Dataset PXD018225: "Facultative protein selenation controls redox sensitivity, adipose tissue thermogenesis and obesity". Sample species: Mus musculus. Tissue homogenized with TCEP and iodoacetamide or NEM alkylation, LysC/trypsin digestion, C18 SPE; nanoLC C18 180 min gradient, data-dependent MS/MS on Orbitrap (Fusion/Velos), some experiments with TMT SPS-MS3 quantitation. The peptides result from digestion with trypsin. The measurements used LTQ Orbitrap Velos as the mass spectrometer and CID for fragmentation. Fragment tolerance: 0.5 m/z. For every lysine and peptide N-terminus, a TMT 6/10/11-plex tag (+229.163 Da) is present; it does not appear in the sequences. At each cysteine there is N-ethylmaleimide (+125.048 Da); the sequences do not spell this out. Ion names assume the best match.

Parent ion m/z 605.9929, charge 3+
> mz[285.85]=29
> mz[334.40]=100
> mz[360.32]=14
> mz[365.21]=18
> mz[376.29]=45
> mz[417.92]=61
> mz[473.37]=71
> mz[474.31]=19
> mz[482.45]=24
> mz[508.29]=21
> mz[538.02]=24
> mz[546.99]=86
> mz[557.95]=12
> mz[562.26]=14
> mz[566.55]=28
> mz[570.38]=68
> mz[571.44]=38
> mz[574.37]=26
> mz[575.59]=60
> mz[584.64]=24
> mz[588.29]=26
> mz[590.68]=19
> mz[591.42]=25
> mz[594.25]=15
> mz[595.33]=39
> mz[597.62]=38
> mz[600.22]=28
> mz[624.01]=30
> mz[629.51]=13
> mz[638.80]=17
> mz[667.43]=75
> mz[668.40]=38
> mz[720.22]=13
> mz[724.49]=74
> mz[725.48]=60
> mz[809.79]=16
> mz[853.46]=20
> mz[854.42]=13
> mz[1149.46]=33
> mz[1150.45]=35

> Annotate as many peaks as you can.
ion	m/z
y3++	285.85
y4++	334.40
b4++	360.32
y1+	376.29
y2+	473.37
y2+ M+1	474.31
b6++	482.45
b7-H2O++	538.02
b7++	546.99
b8-H2O++	566.55
y3+	570.38
b8++	575.59
b3+	591.42
precursor-H2O+++	600.22
b9++	624.01
y4+	667.43
y4+ M+1	668.40
y5+	724.49
y6+	853.46
y6+ M+1	854.42
b8+	1149.46

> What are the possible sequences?
PTYQDEEGPPPK [high, 99%]

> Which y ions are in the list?
y1, y2, y3, y4, y5 and y6.

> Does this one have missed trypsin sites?
No missed sites.

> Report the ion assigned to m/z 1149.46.
That's b8+ at m/z 1149.46, in other words the first 8 residues (PTYQDEEG), charge 1+.

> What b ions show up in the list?
b3, b4, b6, b7, b8 and b9.